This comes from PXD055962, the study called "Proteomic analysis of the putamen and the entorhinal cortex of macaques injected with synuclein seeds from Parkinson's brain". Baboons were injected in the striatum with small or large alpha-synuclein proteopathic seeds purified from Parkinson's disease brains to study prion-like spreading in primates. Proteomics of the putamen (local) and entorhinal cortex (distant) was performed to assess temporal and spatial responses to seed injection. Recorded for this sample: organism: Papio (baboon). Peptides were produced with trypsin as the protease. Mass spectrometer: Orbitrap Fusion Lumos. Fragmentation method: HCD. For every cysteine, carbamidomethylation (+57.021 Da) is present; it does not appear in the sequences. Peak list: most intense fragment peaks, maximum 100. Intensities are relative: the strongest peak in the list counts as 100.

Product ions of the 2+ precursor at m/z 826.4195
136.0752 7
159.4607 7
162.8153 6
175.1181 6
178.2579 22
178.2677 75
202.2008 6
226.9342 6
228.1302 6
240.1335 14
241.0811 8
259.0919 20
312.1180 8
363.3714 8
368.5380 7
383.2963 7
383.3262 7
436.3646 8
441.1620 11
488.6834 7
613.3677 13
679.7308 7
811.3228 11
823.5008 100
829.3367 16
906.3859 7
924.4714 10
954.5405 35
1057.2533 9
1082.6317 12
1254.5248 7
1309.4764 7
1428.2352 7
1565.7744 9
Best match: [-17.0265]-QAEEEKMPLPELVR - very strong
Modifications: cyclisation to pyroglutamate on the N-terminus | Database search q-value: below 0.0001 | Measured neutral mass: 1650.824 Da | Order taken from the database: Q1-E3, P8-L9, P10-V13
Fragment ions:
823.5008 y7
954.5405 y8
259.0919 internal EE
829.3367 b7
613.3677 y5
1082.6317 y9
811.3228 b7-18
441.1620 b4
241.0811 internal EE-18
312.1180 b3
175.1181 y1